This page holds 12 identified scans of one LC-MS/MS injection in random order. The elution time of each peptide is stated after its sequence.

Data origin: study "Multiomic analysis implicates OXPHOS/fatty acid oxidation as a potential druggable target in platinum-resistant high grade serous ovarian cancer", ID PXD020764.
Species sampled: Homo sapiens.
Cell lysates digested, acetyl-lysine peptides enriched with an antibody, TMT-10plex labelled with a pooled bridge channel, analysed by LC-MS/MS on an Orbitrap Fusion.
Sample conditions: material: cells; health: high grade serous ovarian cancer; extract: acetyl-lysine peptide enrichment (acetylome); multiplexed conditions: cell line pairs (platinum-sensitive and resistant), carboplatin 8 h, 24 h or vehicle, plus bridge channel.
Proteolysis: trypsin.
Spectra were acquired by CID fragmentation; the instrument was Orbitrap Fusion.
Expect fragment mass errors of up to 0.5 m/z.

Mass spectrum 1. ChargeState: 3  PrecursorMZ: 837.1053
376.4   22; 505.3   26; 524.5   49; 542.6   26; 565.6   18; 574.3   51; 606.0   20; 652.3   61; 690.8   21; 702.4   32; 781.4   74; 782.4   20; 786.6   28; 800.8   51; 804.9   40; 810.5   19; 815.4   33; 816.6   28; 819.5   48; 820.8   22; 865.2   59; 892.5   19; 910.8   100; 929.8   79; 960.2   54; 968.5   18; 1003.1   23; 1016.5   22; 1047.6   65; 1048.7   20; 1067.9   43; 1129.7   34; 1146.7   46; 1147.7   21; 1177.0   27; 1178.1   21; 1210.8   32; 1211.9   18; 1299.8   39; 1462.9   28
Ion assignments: 376.4 = y1+ +K[+229.1629], 505.3 = y2+ +E, 652.3 = y3+ +F, 781.4 = y4+ +E, 1047.6 = y6+ +HE, 524.5 = y6++, 1210.8 = y7+ +Y, 606.0 = y7++, 690.8 = y8++ +K[+42.0106], 804.9 = y10++ +NI, 968.5 = y13++ +QIS, 574.3 = b3+ +[+229.1629]-TQD, 702.4 = b4+ +Q, 815.4 = b5+ +I, 1016.5 = b7+ +SN, 1129.7 = b8+ +I, 565.6 = b8++, 1299.8 = b9+ +K[+42.0106], 1462.9 = b10+ +Y, 800.8 = b11++ +H, 865.2 = b12++ +E, 929.8 = b13++ +E, 1003.1 = b14++ +F, 1067.9 = b15++ +E, 892.5 = y5-H2O+, 782.4 = y4+ iso1, 1048.7 = y6+ iso1, 1211.9 = y7+ iso1
Call: [+229.1629]-TQDQISNIK[+42.0106]YHEEFEK[+229.1629]
P(correct): 99%
Could also be: -
Elution time: 65.1 minutes

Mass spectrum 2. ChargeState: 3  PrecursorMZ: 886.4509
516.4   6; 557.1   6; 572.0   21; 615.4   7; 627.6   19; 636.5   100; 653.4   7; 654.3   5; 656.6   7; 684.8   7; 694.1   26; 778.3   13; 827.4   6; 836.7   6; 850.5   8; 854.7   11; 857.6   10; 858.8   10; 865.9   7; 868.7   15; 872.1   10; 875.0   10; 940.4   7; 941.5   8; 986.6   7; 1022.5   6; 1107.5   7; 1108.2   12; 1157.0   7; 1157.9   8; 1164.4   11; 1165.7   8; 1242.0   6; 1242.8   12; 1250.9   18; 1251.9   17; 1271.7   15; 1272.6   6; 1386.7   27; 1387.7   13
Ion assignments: 857.6 = y8+, 986.6 = y9+ +E, 572.0 = y10++ +R, 636.5 = y11++ +E, 940.4 = y16++, 1164.4 = y20++, 516.4 = b3+ +[+229.1629]-TGQ, 615.4 = b4+ +V, 778.3 = b5+ +Y, 941.5 = b6+ +Y, 836.7 = b12++, 1107.5 = b18++, 1157.0 = b19++ +V, 1242.0 = b20++ +K[+42.0106], 827.4 = b12-H2O++, 627.6 = y16+++ or y11-H2O++, 694.1 = y12++ or b10++, 1271.7 = y11+ or b9+, 1386.7 = b10+ or y12+
Call: [+229.1629]-TGQVYYNTDDEREGGSVLVK[+42.0106]R
P(correct): 99%
Could also be: -
Elution time: 52.0 minutes

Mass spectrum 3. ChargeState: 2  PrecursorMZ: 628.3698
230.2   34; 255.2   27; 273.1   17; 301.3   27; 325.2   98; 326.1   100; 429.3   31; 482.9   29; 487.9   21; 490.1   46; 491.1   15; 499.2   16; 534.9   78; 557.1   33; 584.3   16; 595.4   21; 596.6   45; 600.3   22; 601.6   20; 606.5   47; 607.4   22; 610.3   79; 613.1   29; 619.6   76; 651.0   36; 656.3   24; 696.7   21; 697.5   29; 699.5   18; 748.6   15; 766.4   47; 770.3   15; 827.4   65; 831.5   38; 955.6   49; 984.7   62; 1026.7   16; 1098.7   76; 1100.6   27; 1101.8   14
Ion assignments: 499.2 = y4+, 600.3 = y5+ +T, 699.5 = y6+ +V, 770.3 = y7+ +A, 827.4 = y8+ +G, 955.6 = y9+ +Q, 301.3 = b1+ +[+229.1629]-A, 429.3 = b2+ +Q, 557.1 = b4+ +GA, 656.3 = b5+ +V, 984.7 = b8+ +TGK[+42.0106], 255.2 = y2-NH3+, 273.1 = a1+, 619.6 = p-H2O++
Call: [+229.1629]-AQGAVTGK[+42.0106]PR
P(correct): 99%
Could also be: -
Elution time: 19.0 minutes

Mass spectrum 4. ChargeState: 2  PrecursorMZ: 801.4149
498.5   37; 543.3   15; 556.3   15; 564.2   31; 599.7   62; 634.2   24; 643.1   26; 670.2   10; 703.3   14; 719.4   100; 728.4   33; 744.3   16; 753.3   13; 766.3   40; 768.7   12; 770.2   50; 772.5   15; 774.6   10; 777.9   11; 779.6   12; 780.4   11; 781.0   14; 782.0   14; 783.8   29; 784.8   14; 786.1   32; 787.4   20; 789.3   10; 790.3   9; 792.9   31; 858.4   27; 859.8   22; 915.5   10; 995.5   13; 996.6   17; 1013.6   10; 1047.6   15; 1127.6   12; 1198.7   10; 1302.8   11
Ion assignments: 744.3 = y6+, 543.3 = b3+ +[+229.1629]-VVD, 787.4 = b5+ +LM, 858.4 = b6+ +A, 995.5 = b7+ +H, 498.5 = b7++
Call: [+229.1629]-VVDLMAHMASK[+42.0106]E
P(correct): 99%
Could also be: -
Elution time: 99.1 minutes

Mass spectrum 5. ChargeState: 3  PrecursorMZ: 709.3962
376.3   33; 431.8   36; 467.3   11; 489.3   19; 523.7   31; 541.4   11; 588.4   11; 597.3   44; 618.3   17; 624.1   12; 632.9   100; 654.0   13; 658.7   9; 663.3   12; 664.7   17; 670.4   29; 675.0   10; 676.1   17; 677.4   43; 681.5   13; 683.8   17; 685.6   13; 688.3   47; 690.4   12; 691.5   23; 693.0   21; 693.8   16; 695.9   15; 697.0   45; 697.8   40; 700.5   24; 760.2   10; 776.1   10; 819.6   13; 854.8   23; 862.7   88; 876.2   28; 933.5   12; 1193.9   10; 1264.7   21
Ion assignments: 376.3 = y1+ +K[+229.1629], 489.3 = y2+ +I, 618.3 = y3+ +E, 862.7 = y5+ +PF, 431.8 = y5++, 933.5 = y6+ +A, 467.3 = y6++, 523.7 = b8++, 597.3 = b9++ +F, 1264.7 = b10+ +A, 632.9 = b10++, 681.5 = b11++ +P, 819.6 = b13++ +FE, 588.4 = b9-H2O++, 624.1 = b10-H2O++, 876.2 = b14++ or b7+
Call: [+229.1629]-TLAGSC[+57.0215]GK[+42.0106]FAPFEIK[+229.1629]
P(correct): 99%
Could also be: -
Elution time: 107.2 minutes

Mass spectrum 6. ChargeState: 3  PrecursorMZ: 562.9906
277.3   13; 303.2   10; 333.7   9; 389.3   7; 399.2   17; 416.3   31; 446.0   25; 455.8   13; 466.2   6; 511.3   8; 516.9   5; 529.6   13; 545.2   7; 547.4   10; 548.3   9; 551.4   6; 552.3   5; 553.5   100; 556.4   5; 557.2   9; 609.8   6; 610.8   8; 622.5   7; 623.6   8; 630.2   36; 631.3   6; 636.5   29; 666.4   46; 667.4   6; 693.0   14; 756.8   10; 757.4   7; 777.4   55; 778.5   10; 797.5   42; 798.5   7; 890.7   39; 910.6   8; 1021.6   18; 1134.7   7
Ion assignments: 303.2 = y2+ +QR, 416.3 = y3+ +L, 553.5 = y4+ +H, 277.3 = y4++, 666.4 = y5+ +I, 333.7 = y5++, 797.5 = y6+ +M, 910.6 = y7+ +L, 455.8 = y7++, 529.6 = y8++ +F, 630.2 = b4+, 777.4 = b5+ +F, 389.3 = b5++, 890.7 = b6+ +L, 446.0 = b6++, 1021.6 = b7+ +M, 511.3 = b7++, 1134.7 = b8+ +I, 636.5 = b9++ +H, 693.0 = b10++ +L, 756.8 = b11++ +Q, 399.2 = y6++ or y3-NH3+, 557.2 = p-H2O+++, 631.3 = b4+ iso1, 667.4 = y5+ iso1, 778.5 = b5+ iso1, 798.5 = y6+ iso1
Call: [+229.1629]-DTLAFLMIHLQR
P(correct): 99%
Could also be: -
Elution time: 114.8 minutes

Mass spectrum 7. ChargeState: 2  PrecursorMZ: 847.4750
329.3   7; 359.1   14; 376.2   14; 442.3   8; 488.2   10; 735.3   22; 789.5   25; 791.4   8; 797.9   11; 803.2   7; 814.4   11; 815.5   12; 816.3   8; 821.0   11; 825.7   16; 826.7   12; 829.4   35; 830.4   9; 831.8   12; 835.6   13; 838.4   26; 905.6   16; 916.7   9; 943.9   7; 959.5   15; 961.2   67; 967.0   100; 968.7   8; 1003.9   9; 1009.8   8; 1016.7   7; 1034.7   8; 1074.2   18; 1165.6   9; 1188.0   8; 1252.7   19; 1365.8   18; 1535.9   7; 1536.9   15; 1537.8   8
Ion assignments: 376.2 = y1+ +K[+229.1629], 735.3 = y5+, 905.6 = y6+ +K[+42.0106], 1034.7 = y7+ +E, 1165.6 = y8+ +M, 1252.7 = y9+ +S, 1365.8 = y10+ +I, 329.3 = b1+ +[+229.1629]-V, 442.3 = b2+ +I, 789.5 = b5+ +SME, 959.5 = b6+ +K[+42.0106], 838.4 = p-H2O++
Call: [+229.1629]-VISMEK[+42.0106]GGNMK[+229.1629]
P(correct): 99%
Could also be: -
Elution time: 64.3 minutes

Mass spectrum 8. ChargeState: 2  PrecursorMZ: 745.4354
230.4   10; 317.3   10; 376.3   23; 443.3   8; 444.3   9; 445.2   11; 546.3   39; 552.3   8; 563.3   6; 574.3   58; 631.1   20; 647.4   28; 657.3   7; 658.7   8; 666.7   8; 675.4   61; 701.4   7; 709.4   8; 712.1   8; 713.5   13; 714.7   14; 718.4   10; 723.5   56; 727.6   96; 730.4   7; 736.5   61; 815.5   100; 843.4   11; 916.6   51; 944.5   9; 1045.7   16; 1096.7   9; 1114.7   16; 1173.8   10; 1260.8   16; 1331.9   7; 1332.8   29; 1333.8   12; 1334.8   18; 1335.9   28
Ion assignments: 376.3 = y1+ +K[+229.1629], 647.4 = y3+ +TK[+42.0106], 718.4 = y4+ +A, 815.5 = y5+ +P, 916.6 = y6+ +T, 1045.7 = y7+ +E, 1173.8 = y8+ +Q, 317.3 = b1+ +[+229.1629]-S, 445.2 = b2+ +Q, 574.3 = b3+ +E, 675.4 = b4+ +T, 843.4 = b6+ +PA, 944.5 = b7+ +T, 1114.7 = b8+ +K[+42.0106], 701.4 = y4-NH3+, 657.3 = b4-H2O+, 546.3 = a3+ or y2+, 736.5 = p-H2O++
Call: [+229.1629]-SQETPATK[+42.0106]K[+229.1629]
P(correct): 99%
Could also be: -
Elution time: 20.7 minutes

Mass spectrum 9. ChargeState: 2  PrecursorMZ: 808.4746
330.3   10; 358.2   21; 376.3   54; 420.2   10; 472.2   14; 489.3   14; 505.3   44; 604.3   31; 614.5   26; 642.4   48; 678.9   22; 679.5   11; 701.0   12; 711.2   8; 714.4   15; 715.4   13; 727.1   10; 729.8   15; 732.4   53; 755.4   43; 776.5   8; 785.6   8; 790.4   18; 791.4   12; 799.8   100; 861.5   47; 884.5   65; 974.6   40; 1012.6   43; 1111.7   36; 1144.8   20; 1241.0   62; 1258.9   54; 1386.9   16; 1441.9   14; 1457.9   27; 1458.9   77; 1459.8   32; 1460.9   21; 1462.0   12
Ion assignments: 376.3 = y1+ +K[+229.1629], 505.3 = y2+ +E, 604.3 = y3+ +V, 732.4 = y4+ +Q, 861.5 = y5+ +E, 974.6 = y6+ +L, 1144.8 = y7+ +K[+42.0106], 1258.9 = y8+ +N, 358.2 = b1+ +[+229.1629]-Q, 472.2 = b2+ +N, 642.4 = b3+ +K[+42.0106], 755.4 = b4+ +L, 884.5 = b5+ +E, 1012.6 = b6+ +Q, 1111.7 = b7+ +V, 714.4 = y4-H2O+, 330.3 = a1+, 614.5 = a3+, 799.8 = p-H2O++
Call: [+229.1629]-QNK[+42.0106]LEQVEK[+229.1629]
P(correct): 99%
Could also be: -
Elution time: 49.7 minutes

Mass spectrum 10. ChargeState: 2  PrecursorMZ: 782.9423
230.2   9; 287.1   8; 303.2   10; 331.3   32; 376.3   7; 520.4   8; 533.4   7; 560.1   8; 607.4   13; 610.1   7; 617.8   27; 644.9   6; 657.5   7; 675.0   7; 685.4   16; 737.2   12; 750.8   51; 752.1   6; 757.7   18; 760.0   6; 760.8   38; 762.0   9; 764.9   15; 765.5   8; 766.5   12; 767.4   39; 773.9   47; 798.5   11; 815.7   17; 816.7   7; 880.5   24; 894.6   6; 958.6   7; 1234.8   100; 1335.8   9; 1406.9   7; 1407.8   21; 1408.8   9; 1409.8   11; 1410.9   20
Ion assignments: 376.3 = y1+ +K[+229.1629], 520.4 = y3+ +GS, 607.4 = y4+ +S, 767.4 = y5+ +C[+57.0215], 880.5 = y6+ +L, 1234.8 = y9+ +PSK[+42.0106], 617.8 = y9++, 331.3 = b1+ +[+229.1629]-T, 685.4 = b4+ +PSK[+42.0106], 798.5 = b5+ +L, 958.6 = b6+ +C[+57.0215], 303.2 = a1+, 657.5 = a4+, 773.9 = p-H2O++
Call: [+229.1629]-TPSK[+42.0106]LC[+57.0215]SGSK[+229.1629]
P(correct): 99%
Could also be: -
Elution time: 38.5 minutes

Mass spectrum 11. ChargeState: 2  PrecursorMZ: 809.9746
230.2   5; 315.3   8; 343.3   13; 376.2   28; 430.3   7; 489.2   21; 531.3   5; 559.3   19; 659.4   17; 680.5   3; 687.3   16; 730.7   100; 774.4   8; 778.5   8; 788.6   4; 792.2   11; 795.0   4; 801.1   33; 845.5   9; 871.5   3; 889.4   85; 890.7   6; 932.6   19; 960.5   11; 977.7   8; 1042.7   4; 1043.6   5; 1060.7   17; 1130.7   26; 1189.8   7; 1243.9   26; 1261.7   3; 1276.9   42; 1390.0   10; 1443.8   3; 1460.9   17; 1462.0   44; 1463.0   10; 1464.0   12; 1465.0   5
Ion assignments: 376.2 = y1+ +K[+229.1629], 489.2 = y2+ +L, 730.7 = y4+ +AK[+42.0106], 845.5 = y5+ +D, 932.6 = y6+ +S, 1060.7 = y7+ +Q, 1189.8 = y8+ +E, 1276.9 = y9+ +S, 343.3 = b1+ +[+229.1629]-I, 430.3 = b2+ +S, 559.3 = b3+ +E, 687.3 = b4+ +Q, 774.4 = b5+ +S, 889.4 = b6+ +D, 960.5 = b7+ +A, 1130.7 = b8+ +K[+42.0106], 1243.9 = b9+ +L, 1042.7 = y7-H2O+, 1043.6 = y7-NH3+, 871.5 = b6-H2O+, 315.3 = a1+, 531.3 = a3+, 659.4 = y3+ or a4+, 801.1 = p-H2O++
Call: [+229.1629]-ISEQSDAK[+42.0106]LK[+229.1629]
P(correct): 99%
Could also be: -
Elution time: 49.1 minutes

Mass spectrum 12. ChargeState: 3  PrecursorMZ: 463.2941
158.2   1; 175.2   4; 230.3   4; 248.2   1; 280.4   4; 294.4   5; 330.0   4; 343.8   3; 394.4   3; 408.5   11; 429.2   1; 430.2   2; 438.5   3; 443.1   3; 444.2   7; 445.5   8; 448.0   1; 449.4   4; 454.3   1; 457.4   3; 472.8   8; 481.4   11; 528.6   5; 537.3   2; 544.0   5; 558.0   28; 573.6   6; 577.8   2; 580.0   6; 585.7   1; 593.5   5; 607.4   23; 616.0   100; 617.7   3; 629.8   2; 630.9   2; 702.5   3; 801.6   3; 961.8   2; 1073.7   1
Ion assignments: 175.2 = y1+ +R, 573.6 = y4+ +EK[+42.0106]V, 702.5 = y5+ +E, 801.6 = y6+ +V, 294.4 = b1++ +[+229.1629]-K[+229.1629], 408.5 = b3++ +VE, 472.8 = b4++ +E, 558.0 = b5++ +K[+42.0106], 607.4 = b6++ +V, 457.4 = p-H2O+++
Call: [+229.1629]-K[+229.1629]VEEK[+42.0106]VR
P(correct): 99%
Could also be: -
Elution time: 21.0 minutes